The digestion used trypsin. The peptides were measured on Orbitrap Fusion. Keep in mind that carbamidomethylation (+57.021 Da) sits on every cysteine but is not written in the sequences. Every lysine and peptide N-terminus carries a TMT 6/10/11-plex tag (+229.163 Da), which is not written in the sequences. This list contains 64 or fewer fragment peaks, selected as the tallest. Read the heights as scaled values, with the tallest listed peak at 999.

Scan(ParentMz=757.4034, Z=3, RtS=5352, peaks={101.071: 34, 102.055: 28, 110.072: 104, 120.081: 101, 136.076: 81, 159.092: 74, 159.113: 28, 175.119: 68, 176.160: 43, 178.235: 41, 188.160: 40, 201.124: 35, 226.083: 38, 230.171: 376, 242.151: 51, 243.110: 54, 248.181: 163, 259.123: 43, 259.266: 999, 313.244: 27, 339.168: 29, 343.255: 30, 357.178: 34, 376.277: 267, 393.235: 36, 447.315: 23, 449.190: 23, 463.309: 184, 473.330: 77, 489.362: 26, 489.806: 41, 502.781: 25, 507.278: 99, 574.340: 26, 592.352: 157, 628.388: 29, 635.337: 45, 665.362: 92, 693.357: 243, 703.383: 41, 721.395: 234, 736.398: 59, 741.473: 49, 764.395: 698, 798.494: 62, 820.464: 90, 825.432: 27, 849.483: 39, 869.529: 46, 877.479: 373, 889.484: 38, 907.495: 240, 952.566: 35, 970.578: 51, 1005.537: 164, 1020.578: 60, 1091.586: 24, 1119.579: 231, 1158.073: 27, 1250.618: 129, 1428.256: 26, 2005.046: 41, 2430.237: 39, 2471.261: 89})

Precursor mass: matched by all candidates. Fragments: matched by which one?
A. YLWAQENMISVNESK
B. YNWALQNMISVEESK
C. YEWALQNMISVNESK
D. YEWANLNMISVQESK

The answer is B. A count of matched b and y ions gives 4 for A, 15 for B, 4 for C and 4 for D.

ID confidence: 99%
Annotated peaks: y1 +K 376.277 | y2 +S 463.309 | y3 +E 592.352 | y4 +E 721.395 | y5 +V 820.464 | y6 +S 907.495 | y7 +I 1020.578 | b1 +Y 393.235 | b2 +N 507.278 | b3 +W 693.357 | b4 +A 764.395 | b5 +L 877.479 | b6 +Q 1005.537 | b7 +N 1119.579 | b8 +M 1250.618 | y3-18 574.340 | y4-18 703.383 | y6-18 889.484 | a3 665.362 | a4 736.398 | a5 849.483 | a7 1091.586 | internal IS 201.124 | internal LQ 242.151 | internal QN 243.110 | imm(Q) 101.071 | imm(E) 102.055 | imm(Y) 136.076 | imm(W) 159.092 | whole tag 230.171